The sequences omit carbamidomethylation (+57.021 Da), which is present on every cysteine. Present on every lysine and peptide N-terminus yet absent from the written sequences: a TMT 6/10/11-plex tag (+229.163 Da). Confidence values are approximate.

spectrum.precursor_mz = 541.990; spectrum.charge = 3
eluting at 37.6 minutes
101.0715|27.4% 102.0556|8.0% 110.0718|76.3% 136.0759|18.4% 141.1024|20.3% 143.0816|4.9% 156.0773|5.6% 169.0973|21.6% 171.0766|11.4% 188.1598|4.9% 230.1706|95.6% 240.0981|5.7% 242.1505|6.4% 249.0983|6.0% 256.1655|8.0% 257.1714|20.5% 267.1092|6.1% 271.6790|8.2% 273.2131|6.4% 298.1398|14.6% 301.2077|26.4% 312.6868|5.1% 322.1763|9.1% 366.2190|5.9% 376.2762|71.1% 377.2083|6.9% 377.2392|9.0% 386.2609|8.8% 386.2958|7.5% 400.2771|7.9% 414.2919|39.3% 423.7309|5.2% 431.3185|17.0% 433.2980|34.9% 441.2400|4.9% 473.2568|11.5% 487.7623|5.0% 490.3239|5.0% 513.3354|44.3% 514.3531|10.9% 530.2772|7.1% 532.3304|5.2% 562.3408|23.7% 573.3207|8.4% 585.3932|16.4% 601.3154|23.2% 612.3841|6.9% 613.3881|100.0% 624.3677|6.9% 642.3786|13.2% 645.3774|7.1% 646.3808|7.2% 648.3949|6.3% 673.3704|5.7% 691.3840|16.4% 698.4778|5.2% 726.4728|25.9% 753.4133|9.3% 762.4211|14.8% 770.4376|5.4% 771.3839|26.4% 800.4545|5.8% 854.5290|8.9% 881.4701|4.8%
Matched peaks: 376.2762 y1+, 513.3354 y2+, 257.1714 y2++, 642.3786 y3+, 770.4376 y4+, 301.2077 b1+, 414.2919 b2+, 613.3881 b4+, 726.4728 b5+, 854.5290 b6+, 624.3677 y3-H2O+, 312.6868 y3-H2O++, 753.4133 y4-NH3+, 377.2083 y4-NH3++, 881.4701 y5-NH3+, 441.2400 y5-NH3++, 273.2131 a1+, 386.2958 a2+, 514.3531 a3+, 585.3932 a4+, 698.4778 a5+, 242.1505 internal LQ, 249.0983 internal EH-H2O, 267.1092 internal EH, 101.0715 Q immonium, 102.0556 E immonium, 110.0718 H immonium, 230.1706 cleaved tag
Matches:
- ALQALQQEHK	90%
Modifications: only the fixed ones
Theoretical neutral mass: 1622.9510 Da
Bond coverage: 8 of 9
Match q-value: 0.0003
Protein match: Vacuolar protein-sorting-associated protein 25 (Vps25, Q9CQ80)
Location: 152-161
Species: Mus musculus
Neutral mass: 1622.948 Da

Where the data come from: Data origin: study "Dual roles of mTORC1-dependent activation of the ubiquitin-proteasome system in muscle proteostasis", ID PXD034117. In terms of species, the sample is from Mus musculus. Sample details: material: skeletal muscle. The proteins underwent trypsin digestion. For these measurements the instrument was Q Exactive HF.